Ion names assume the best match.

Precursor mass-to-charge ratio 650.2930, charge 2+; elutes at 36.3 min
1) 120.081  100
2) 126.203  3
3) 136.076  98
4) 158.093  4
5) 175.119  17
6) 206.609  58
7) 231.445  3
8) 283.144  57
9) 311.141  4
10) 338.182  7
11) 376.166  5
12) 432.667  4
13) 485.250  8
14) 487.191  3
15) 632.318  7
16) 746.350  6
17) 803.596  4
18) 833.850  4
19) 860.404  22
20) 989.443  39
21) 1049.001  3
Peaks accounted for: 120.081 imm F | 136.076 imm Y | 158.093 y1-NH3 | 175.119 y1 | 283.144 a2 | 311.141 b2 | 338.182 y2 | 485.250 y3 | 632.318 y4 | 860.404 y6 | 989.443 y7
Possible peptides: {"FYENNFFYR": "high, 99%"}
Chemical formula: C64H78N14O16; Monoisotopic mass: 1298.5720 Da; Error: -0.4 ppm; Intensity explained: 79%; Bond coverage: 6 of 8; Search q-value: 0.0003; Protein match: 5-methyltetrahydropteroyltriglutamate--homocysteine methyltransferase (PFDSM3638_06320, A0A5C0XVT0); Protein's organism: Pyrococcus furiosus; Precursor neutral mass: 1298.571 Da; Stretches of unproven order: F1-Y2

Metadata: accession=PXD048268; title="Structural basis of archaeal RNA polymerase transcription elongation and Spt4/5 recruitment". The sample analysed here came from Pyrococcus furiosus. Sample conditions: material: His-tag affinity eluate from cell lysate; genotype: His-tagged rpoD (RNA polymerase subunit D); treatment: pulldown bait: His-tagged RNA polymerase; time: 12 hours growth; medium: half-strength SME with yeast extract, peptone, pyruvate; setting: 95 °C, anaerobic. The sample was digested using trypsin. MS used: Q Exactive HF.